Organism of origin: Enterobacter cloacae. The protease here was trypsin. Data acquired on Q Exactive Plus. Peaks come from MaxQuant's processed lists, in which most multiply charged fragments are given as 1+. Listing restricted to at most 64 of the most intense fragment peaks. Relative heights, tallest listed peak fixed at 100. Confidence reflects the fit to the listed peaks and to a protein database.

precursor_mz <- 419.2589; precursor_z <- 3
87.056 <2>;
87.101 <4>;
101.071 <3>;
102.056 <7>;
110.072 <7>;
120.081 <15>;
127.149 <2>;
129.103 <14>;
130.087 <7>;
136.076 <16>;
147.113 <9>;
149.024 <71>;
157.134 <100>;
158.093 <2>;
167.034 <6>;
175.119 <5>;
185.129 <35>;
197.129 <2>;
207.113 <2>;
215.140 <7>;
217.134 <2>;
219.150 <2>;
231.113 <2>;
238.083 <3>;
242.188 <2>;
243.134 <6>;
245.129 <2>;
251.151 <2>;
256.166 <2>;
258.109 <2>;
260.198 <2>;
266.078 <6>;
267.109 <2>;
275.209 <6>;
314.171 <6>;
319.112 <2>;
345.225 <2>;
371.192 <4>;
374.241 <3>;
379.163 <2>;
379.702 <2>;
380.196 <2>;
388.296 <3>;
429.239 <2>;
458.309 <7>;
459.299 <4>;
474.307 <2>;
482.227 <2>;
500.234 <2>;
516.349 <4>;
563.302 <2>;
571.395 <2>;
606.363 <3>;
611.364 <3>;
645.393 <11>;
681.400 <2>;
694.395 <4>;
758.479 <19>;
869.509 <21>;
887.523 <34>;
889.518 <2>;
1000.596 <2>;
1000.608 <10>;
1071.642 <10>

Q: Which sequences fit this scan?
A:
* AIALELEQLKK: confident

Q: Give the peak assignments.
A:
157.134,a2
185.129,b2
887.523,y7
869.509,y7-H2O
758.479,y6
129.103,y1-H2O
645.393,y5
1071.642,y9
1000.608,y8
147.113,y1
102.056,immonium E
130.087,y1-NH3
215.140,internal LE-CO
243.134,internal LE
314.171,internal ALE
275.209,y2
371.192,internal LEQ
516.349,y4
388.296,y3
101.071,immonium Q
256.166,b3
258.109,internal EQ
242.188,internal LK
500.234,internal ELEQ

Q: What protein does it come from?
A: Multidrug ABC transporter ATP-binding protein (TUM16652_20950, A0ABD0BVW6), residues 2 to 12 (shared; other genes: 6).